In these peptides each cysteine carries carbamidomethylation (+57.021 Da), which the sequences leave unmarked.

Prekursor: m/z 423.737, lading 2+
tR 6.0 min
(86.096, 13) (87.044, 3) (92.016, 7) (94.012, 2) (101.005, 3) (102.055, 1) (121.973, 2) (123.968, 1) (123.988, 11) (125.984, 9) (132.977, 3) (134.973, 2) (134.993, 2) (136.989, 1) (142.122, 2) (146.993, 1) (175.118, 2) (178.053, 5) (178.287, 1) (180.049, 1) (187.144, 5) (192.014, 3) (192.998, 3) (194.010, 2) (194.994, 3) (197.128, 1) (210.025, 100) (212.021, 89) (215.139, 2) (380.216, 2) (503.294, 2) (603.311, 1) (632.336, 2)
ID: LTETLNR [tentative, 40%]
Precursor neutral mass: 845.459 Da
Assignments: 86.096 -> L/I immonium | 102.055 -> E immonium | 175.118 -> y1+ | 187.144 -> a2+ | 197.128 -> b2-H2O+ | 215.139 -> b2+ | 503.294 -> y4+ | 632.336 -> y5+

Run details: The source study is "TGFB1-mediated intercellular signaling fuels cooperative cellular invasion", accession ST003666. The sample material stems from Homo sapiens. Experimental condition: material: conditioned medium; strain: follower subpopulation. Digestion enzyme: trypsin. The peptide ions were fragmented by HCD; the mass spectrometer was Thermo Orbitrap Fusion Lumos Tribrid.